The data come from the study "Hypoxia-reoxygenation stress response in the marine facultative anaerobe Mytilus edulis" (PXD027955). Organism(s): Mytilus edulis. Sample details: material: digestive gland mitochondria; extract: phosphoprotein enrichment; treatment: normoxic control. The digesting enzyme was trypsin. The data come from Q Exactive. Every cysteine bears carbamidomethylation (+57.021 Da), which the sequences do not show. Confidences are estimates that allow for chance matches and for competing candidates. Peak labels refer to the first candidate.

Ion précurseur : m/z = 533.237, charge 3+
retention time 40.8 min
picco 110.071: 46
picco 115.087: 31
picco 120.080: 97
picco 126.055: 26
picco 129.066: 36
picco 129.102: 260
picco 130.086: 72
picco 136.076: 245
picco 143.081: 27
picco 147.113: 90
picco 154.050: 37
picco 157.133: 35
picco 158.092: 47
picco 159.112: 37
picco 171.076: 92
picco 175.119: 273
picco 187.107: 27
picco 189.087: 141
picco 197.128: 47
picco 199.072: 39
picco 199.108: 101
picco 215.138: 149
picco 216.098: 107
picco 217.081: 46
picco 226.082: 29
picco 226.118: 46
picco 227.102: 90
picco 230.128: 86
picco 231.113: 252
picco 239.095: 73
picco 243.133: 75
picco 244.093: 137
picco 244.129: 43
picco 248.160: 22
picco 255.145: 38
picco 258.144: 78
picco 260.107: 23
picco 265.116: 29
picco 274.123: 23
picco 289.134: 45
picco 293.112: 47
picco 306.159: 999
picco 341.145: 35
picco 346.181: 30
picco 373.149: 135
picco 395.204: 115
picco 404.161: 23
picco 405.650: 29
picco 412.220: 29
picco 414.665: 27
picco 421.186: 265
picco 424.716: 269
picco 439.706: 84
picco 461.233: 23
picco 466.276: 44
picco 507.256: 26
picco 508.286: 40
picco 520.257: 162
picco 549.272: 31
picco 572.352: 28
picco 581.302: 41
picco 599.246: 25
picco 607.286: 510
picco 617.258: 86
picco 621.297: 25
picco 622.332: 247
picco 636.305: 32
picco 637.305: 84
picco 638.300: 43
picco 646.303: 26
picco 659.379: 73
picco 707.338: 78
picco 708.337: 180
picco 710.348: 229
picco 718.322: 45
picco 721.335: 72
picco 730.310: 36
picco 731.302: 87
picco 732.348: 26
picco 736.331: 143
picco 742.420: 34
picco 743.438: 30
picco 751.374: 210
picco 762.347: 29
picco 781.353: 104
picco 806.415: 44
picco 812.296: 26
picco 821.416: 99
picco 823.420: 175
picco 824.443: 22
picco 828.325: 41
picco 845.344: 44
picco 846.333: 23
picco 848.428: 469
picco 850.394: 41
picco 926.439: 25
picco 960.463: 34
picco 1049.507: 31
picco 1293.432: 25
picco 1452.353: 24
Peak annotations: imm. F at 120.080, y1-NH3+ at 158.092, y1+ at 175.119, y2-NH3+ at 289.134, y2+ at 306.159, b3-H2O+ at 373.149, y3-NH3+ at 404.161, y3+ at 421.186, y4+ at 520.257, y5+ at 607.286, b5-NH3+ at 617.258, y6-H2O+ at 718.322, b6-H2O+ at 730.310, b6-NH3+ at 731.302, y6+ at 736.331, b7-NH3+ at 845.344
Interpretation: QFDKDNNESVDMR (95%)
Matched intensity: 32%
Cleavages seen: 6 of 12
Protein match: Adenylate cyclase type 9 (MEDL_18127, A0A8S3RER8)
Location: 401-413
Organism: Mytilus edulis
Neutral mass: 1596.689 Da
Order taken from the database: Q1-N7